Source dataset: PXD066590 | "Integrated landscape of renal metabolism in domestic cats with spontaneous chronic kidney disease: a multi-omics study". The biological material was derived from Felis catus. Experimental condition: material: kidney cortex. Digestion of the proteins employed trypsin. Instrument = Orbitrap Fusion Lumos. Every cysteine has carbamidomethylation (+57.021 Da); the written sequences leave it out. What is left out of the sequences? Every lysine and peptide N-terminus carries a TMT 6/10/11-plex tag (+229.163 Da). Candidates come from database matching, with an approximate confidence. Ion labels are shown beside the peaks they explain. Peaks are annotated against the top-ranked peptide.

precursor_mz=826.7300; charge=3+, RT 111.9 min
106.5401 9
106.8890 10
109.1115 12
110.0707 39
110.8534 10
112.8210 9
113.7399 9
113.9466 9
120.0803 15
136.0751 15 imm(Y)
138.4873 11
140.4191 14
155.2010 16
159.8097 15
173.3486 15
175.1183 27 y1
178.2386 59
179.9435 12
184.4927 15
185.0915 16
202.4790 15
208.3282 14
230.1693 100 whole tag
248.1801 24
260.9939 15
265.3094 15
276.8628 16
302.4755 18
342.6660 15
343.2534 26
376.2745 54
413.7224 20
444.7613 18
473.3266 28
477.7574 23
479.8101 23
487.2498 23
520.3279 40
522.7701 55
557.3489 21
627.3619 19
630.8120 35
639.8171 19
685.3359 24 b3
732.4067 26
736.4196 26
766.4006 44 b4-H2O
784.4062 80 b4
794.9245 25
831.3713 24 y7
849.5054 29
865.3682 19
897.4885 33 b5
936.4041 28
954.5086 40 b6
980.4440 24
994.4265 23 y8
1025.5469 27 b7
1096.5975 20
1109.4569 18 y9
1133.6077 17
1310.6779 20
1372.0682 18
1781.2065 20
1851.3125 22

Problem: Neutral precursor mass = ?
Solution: 2477.168 Da, which is the difference m/z − 1.00728 multiplied by 3.

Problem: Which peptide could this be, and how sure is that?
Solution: YYEVLGAAATTDYNNNQEGR [0.99]